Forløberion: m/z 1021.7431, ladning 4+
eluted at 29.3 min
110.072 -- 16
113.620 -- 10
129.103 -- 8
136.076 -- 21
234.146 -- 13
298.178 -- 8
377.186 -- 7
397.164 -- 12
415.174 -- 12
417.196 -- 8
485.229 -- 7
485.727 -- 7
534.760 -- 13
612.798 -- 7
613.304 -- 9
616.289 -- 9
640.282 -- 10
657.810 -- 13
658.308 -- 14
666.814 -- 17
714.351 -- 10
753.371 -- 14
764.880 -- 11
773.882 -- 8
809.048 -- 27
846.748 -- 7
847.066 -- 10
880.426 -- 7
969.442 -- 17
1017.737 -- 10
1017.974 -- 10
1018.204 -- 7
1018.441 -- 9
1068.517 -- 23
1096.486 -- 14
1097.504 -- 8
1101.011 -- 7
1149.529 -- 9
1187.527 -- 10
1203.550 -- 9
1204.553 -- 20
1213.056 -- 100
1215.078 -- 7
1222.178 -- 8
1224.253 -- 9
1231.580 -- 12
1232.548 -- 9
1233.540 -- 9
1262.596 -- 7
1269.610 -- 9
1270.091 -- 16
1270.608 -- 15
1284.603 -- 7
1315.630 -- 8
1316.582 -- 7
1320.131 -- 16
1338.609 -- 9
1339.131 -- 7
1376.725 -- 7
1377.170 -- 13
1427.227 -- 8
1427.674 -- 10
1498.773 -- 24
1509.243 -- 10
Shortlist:
1. HYNPQLTDVYTLTLPESTDKTTEPDDRFNETLDSK | good, 90%
PTMs: none
Calculated mass: 4082.9233 Da
Bonds covered: 12 of 34
Measured neutral mass: 4082.943 Da
Residues whose order the peaks leave open: H1-N3, P4-Q5, T7-D8, P15-D25, D26-D33, S34-K35
Fragment ions: 110.072 imm(H) | 129.103 y1-H2O | 136.076 imm(Y) | 234.146 y2 | 377.186 b6++ | 397.164 b3-H2O | 415.174 b3 | 485.229 b8++ | 485.727 b8++ iso1 | 534.760 b9++ | 612.798 y10++ | 613.304 y10++ iso1 | 616.289 b10++ | 640.282 b5 | 657.810 b11-H2O++ | 658.308 b11-NH3++ | 666.814 b11++ | 714.351 b12-H2O++ | 753.371 b6 | 764.880 b13-H2O++ | 773.882 b13++ | 809.048 y21+++ | 846.748 y22+++ | 880.426 y23+++ | 969.442 b8 | 1068.517 b9 | 1204.553 y21-NH3++ | 1213.056 y21++ | 1231.580 b10 | 1269.610 y22++ | 1315.630 b23-H2O++ | 1320.131 y23++ | 1427.674 b12-H2O

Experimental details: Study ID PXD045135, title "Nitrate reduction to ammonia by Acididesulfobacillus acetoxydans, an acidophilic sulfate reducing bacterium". The sample was taken from Acididesulfobacillus acetoxydans. Cleaved with trypsin. Acquisition: HCD on Orbitrap Exploris 480.